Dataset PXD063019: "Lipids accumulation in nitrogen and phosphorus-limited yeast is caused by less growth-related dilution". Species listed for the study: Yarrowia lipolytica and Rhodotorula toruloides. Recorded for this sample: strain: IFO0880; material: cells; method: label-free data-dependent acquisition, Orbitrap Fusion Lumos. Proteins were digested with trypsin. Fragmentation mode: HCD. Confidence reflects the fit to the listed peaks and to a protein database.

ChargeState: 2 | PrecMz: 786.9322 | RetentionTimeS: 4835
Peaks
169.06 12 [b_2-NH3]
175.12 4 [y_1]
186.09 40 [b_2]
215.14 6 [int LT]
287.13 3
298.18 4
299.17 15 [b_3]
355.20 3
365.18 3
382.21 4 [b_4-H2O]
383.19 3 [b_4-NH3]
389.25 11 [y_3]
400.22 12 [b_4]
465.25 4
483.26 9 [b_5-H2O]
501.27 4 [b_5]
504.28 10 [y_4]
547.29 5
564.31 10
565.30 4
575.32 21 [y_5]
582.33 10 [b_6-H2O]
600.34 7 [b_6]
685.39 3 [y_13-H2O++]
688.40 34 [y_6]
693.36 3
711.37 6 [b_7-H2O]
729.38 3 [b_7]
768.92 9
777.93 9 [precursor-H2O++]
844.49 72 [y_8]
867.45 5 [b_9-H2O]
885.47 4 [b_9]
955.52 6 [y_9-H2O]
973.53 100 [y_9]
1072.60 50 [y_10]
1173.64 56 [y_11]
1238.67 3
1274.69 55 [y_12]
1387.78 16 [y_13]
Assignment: GQLTTVEGVIADTIR
Chance of being right: 0.99
Lower-ranked matches: none
Matched intensity: 92%
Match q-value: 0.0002
Precursor neutral mass: 1571.850 Da